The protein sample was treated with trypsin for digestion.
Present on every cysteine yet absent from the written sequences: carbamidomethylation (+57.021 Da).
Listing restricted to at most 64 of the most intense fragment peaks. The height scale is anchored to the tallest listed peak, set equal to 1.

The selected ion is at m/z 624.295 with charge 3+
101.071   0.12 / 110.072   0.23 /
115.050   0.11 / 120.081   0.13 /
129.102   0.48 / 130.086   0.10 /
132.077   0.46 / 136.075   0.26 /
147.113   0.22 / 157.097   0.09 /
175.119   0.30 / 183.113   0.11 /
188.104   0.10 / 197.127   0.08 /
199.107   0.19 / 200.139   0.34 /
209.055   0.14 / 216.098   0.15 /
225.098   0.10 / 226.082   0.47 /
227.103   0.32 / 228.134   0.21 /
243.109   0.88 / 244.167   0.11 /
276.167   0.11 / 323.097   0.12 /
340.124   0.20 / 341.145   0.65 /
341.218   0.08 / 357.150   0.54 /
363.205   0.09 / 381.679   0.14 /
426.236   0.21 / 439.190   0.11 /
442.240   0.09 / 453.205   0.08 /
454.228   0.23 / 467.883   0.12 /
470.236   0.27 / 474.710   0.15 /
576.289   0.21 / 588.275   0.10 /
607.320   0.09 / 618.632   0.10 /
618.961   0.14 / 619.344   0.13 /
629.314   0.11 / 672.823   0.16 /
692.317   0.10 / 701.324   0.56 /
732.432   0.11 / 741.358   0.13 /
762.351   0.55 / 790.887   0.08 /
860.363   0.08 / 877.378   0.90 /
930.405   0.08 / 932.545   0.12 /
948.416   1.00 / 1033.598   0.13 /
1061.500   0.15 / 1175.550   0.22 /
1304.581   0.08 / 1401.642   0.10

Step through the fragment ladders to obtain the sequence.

The precursor is at m/z 624.295, its charge is 3+, and its neutral mass is 1869.863 Da.

y ions in order from the C-terminus, measured from water plus a proton (19.018):
y1 175.119: +156.101 = R
y2 276.167: +101.048 = T
y4 576.289: +300.122 = perhaps H + Y, or N + W (order unknown)
y? 762.351: +186.062 = perhaps W, or A + D, or E + G (order unknown)
y? 877.378: +115.027 = possibly D
y? 948.416: +71.038 = A
y? 1061.500: +113.084 = L/I
y? 1175.550: +114.050 = N
y? 1304.581: +129.031 = E
y? 1401.642: +97.061 = P
The last y ion falls 469.23 short of MH+, which corresponds to an unread stretch

b ladder, read from the N-terminal end, beginning with a proton (1.007):
b2 243.109: +242.102 = perhaps N + Q (order unknown)
b3 357.150: +114.041 = N
b4 470.236: +113.086 = L/I

Combined: [242.102 Da]NLPENLA[115.027 Da][186.062 Da][300.122 Da]TR. These steps give only the mass of each gap. L is written for L/I.

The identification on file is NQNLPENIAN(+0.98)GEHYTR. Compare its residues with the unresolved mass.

The gap of 242.102 is NQ, calculated 242.102.
The gap of 115.027 is N(+0.98), calculated 115.027.
The gap of 186.062 is GE, calculated 186.064.
The gap of 300.122 is HY, calculated 300.122.
Calculated mass 1869.861 Da; observed 1869.863 Da.

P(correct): 0.99
Fragment assignments: 948.416 (y8), 877.378 (y7), 243.109 (b2), 341.145 (internal PEN), 701.324 (y12++), 762.351 (y6), 357.150 (b3), 226.082 (b2-NH3), 200.139 (internal NL-CO), 227.103 (internal PE), 175.119 (y1), 470.236 (b4), 136.075 (imm Y), 110.072 (imm H), 454.228 (internal NLPE), 1175.550 (y10), 228.134 (internal NL), 576.289 (y4), 340.124 (b3-NH3), 199.107 (internal PE-CO), 474.710 (y8++), 1061.500 (y9), 381.679 (y6++), 101.071 (imm Q), 276.167 (y2), 439.190 (y7++), 1401.642 (y12), 588.275 (y10++), 692.317 (y12-H2O++), 225.098 (b2-H2O), 442.240 (a4), 860.363 (y7-NH3), 930.405 (y8-H2O), 1304.581 (y11), 453.205 (b4-NH3)